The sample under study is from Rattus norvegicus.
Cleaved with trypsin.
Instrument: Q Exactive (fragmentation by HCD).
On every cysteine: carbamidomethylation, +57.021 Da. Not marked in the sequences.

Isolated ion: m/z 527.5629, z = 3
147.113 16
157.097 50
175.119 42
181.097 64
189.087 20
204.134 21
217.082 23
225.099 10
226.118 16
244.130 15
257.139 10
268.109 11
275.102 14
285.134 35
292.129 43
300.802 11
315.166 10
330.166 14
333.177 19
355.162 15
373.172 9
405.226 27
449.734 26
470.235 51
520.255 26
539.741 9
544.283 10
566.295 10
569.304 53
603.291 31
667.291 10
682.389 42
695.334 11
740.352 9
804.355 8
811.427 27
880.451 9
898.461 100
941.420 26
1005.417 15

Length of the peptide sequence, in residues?
12 amino acid residues.

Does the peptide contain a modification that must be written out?
Yes, the peptide has oxidation on M8.

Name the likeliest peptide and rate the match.
YQFHSNHM[+15.9949]DMVR
Assignment confidence: very strong

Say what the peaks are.
y1 175.119, b2-NH3 275.102, b2 292.129, y3 405.226, y4 520.255, y5-CH4SO 603.291, y5 667.291, y6-CH4SO 740.352, y6 804.355, y8-CH4SO 941.420, y8 1005.417
Probably mixed in: GVSEIVHEGK, 2+, precursor 527.78. Ions: y1 147.113, b2 157.097, y2 204.134, b3 244.130, y3 333.177, b4 373.172, y4 470.235, y5 569.304, y6 682.389, y7 811.427, y8 898.461